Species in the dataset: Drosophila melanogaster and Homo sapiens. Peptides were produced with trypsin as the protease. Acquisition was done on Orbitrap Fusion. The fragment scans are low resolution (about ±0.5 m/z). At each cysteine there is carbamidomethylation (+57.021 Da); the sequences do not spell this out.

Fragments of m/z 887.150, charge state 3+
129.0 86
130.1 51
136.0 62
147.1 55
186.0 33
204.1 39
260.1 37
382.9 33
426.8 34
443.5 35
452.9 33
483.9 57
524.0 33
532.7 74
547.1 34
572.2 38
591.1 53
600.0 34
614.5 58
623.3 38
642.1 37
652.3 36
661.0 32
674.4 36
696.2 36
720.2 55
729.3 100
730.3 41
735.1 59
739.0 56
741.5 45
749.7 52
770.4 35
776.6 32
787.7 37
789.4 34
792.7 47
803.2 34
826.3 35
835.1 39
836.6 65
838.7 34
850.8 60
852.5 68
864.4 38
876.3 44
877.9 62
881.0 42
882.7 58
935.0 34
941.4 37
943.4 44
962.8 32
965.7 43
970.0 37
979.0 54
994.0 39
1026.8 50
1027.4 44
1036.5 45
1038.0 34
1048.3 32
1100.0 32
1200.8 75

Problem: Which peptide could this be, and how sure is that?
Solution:
- RKPATGQLLVYQLDDKEIESDLK	very high

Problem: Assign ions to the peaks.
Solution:
  147.1 y1
  260.1 y2
  591.1 y5
  852.5 b8
  426.8 b8(2+)
  614.5 b11(2+)
  735.1 b13(2+)
  1100.0 b19(2+)
  1200.8 b21(2+)
  129.0 a1 or y1-H2O
  532.7 y13(3+) or b10(2+)
  792.7 b14(2+) or y21(3+)
  136.0 imm. Y

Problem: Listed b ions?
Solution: b8, b11, b13, b19 and b21.

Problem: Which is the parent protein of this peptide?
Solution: RE74901p (CG14220, Q8MS11, Drosophila melanogaster), residues 192 to 214; the same sequence is also encoded elsewhere (other genes: 1).

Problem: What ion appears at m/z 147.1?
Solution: m/z 147.1 is labelled y1, which refers to the last residue (K), charge 1+.

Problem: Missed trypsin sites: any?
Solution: Missed cleavages: 2; C-terminal to R1 and K16.